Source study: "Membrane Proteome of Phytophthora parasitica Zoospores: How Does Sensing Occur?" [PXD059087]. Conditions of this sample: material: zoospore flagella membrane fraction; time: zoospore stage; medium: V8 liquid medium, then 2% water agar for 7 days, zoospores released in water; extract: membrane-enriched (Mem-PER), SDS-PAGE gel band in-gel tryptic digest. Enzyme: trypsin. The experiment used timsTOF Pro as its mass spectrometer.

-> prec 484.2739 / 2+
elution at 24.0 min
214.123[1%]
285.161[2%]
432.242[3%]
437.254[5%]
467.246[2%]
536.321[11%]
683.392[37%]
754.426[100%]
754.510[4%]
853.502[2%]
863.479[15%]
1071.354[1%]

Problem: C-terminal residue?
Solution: Arginine (R)

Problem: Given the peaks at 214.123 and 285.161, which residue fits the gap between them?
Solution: Gap: 71.038 | Match: alanine (A) | Residue mass: 71.037

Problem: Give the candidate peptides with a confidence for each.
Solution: NVAFVVYR
Confidence: high, 99%

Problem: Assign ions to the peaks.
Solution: 214.123 b2; 285.161 b3; 437.254 y3; 536.321 y4; 683.392 y5; 754.426 y6; 853.502 y7

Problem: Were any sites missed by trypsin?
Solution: None present.

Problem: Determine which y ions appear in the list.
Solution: y3, y4, y5, y6 and y7.